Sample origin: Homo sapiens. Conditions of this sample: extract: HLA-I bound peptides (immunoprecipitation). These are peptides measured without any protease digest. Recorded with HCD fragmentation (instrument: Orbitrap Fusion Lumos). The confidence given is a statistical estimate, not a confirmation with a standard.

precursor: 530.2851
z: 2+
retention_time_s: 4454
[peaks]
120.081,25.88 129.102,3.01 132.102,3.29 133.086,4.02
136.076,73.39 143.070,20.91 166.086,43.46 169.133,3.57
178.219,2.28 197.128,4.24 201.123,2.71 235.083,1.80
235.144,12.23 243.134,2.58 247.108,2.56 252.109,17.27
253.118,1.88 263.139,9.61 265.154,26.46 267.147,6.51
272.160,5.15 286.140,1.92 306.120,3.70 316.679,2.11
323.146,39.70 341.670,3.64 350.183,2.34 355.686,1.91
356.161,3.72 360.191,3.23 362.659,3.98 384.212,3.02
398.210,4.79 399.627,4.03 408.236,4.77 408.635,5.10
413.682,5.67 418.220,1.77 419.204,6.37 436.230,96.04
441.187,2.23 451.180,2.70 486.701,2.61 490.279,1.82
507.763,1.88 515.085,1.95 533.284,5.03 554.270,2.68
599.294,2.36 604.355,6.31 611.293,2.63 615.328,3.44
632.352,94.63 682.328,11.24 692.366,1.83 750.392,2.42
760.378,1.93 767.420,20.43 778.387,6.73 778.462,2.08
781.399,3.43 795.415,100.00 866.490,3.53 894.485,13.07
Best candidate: NHALPVYVF [0.99]
Modifications: none; Formula: C52H74N12O12; Calculated mass: 1058.5549 Da; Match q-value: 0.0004; Protein: Hyaluronidase-2 (HYAL2, Q12891)
Explained peaks: imm F = 120.081; imm Y = 136.076; y1 = 166.086; int PV-CO = 169.133; int PV = 197.128; b2-NH3 = 235.083; int VY-CO = 235.144; b2 = 252.109; int VY = 263.139; y2 = 265.154; b5++ = 267.147; b3-NH3 = 306.120; b6++ = 316.679; b3 = 323.146; int PVY = 360.191; b7++ = 398.210; a4 = 408.236; b4-H2O = 418.220; b4-NH3 = 419.204; b4 = 436.230; b5 = 533.284; a6 = 604.355; b6-NH3 = 615.328; b6 = 632.352; a7 = 767.420; b7-NH3 = 778.387; b7 = 795.415; a8 = 866.490; b8 = 894.485